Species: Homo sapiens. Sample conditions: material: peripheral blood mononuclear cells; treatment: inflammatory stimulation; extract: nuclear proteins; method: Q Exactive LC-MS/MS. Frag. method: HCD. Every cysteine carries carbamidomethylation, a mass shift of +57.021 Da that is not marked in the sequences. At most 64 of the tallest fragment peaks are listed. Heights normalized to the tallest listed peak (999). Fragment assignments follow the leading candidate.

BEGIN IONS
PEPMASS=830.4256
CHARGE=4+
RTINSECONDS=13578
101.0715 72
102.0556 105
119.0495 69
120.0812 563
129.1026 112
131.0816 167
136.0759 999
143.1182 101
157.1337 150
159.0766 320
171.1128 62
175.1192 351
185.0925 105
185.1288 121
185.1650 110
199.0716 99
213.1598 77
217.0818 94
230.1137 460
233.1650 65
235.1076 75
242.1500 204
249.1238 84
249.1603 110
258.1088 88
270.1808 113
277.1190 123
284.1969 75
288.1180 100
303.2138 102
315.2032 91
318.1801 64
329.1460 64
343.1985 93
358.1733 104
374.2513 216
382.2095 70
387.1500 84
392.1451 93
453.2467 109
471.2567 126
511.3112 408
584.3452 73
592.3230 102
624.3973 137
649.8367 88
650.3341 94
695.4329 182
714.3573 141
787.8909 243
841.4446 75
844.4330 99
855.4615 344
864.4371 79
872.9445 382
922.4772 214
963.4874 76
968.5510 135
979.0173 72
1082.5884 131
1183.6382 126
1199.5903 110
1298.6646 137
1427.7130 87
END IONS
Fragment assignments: 175.1192 y1 +R, 303.2138 y2 +K, 374.2513 y3 +A, 511.3112 y4 +H, 624.3973 y5 +I, 695.4329 y6 +A, 855.4615 y7 +C, 968.5510 y8 +L, 1082.5884 y9 +N, 1183.6382 y10 +T, 592.3230 y10^2, 1298.6646 y11 +D, 649.8367 y11^2, 1427.7130 y12 +E, 714.3573 y12^2, 787.8909 y13^2 +F, 844.4330 y14^2 +L, 872.9445 y15^2 +G, 922.4772 y16^2 +V, 979.0173 y17^2 +L, 159.0766 b2 +SA, 230.1137 b3 +A, 343.1985 b4 +I, 471.2567 b6 +GA, 584.3452 b7 +L, 841.4446 b9 +QE, 1199.5903 b13, 864.4371 y15-NH3^2, 382.2095 b5-H2O, 453.2467 b6-H2O, 131.0816 a2, 315.2032 a4, 143.1182 int IG-CO, 157.1337 int AI-CO, 171.1128 int IG, 185.1288 int AI, 185.1650 int LV-CO, 199.0716 int SE-H2O, 213.1598 int LV, 217.0818 int SE, 235.1076 int AY, 242.1500 int LQ, 249.1238 int FE-CO, 258.1088 int QE, 270.1808 int LVG, 277.1190 int FE, 288.1180 int EAS, 318.1801 int GLF, 329.1460 int QEA, 392.1451 int FED, 101.0715 immonium Q, 102.0556 immonium E, 120.0812 immonium F, 136.0759 immonium Y, 650.3341 y11^2 isotope
Match: SAAIGALQEASEAYLVGLFEDTNLCAIHAKR
Match confidence: high
Mods: only the fixed ones | Formula: C145H232N40O47S | Precursor error: +0.6 ppm | Matched intensity: 92% | Source protein: Histone H3.3 (H3-3A, P84243) | Protein positions: 87-117 | Species: Homo sapiens | Neutral mass: 3317.673 Da